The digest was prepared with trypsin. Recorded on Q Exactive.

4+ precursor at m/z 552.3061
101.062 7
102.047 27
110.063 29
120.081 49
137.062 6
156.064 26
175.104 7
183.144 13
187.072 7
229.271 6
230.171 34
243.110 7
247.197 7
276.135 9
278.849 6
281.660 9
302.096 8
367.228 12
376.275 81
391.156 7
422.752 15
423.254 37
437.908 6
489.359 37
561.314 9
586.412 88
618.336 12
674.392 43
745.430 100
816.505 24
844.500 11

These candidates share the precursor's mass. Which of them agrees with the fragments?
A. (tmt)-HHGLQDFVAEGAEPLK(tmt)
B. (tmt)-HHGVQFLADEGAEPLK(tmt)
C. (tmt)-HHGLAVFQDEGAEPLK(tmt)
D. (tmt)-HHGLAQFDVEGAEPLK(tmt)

C: (tmt)-HHGLAVFQDEGAEPLK(tmt). How many b and y ions does each candidate match? 6 for A, 5 for B, 9 for C and 7 for D.

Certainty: confident, 99%
Peak annotations: 120.081 is F immonium, 187.072 is int. EG, 230.171 is intact tag, 276.135 is int. FQ, 302.096 is int. DEG, 367.228 is b_1+, 376.275 is y_1+, 422.752 is b_6++, 489.359 is y_2+, 561.314 is b_3+, 586.412 is y_3+, 674.392 is b_4+, 745.430 is b_5+, 816.505 is a_6+, 844.500 is b_6+